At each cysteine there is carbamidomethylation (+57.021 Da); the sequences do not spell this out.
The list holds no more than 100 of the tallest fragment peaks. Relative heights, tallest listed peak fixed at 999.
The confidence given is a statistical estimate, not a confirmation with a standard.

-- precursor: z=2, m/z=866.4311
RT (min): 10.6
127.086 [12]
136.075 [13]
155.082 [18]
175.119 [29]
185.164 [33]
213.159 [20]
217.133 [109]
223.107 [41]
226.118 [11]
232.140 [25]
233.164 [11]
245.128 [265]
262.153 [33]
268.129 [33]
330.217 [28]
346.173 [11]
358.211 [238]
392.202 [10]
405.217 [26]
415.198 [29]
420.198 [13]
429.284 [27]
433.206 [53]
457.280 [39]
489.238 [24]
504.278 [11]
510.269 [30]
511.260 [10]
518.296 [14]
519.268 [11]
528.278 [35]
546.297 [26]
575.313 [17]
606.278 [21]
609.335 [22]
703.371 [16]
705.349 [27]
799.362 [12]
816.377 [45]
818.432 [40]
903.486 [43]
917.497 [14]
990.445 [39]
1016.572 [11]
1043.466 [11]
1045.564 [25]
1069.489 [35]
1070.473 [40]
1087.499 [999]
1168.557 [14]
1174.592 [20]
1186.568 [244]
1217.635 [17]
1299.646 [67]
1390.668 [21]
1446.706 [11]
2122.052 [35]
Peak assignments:
- y1, 175.119
- y2, 232.140
- y4, 489.238
- y7, 816.377
- y9, 990.445
- y10, 1087.499
- y11, 1186.568
- y12, 1299.646
- y13, 1446.706
- b4, 433.206
- b5, 546.297
- y7-NH3, 799.362
- y10-H2O, 1069.489
- y10-NH3, 1070.473
- y11-H2O, 1168.557
- b3-H2O, 268.129
- b4-H2O, 415.198
- b5-H2O, 528.278
- a5, 518.296
- IV-CO internal, 185.164
- IV internal, 213.159
- PF-CO internal, 217.133
- PF internal, 245.128
- TPF internal, 346.173
- PFI internal, 358.211
- PFIV internal, 457.280
Proposed peptides: {"STPFIVPSSPTEQEGR": "99%"}
Chemical formula: C75H118N20O27
Calculated mass: 1730.8475 Da
Explained intensity: 79%
Bonds covered: 9 of 15
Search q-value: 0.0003
Observed mass: 1730.848 Da
Residues the ladder does not order: S1-P3, P10-E12, Q13-E14

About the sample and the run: Protease for the digest: trypsin. Note that the instrument was Orbitrap Fusion Lumos.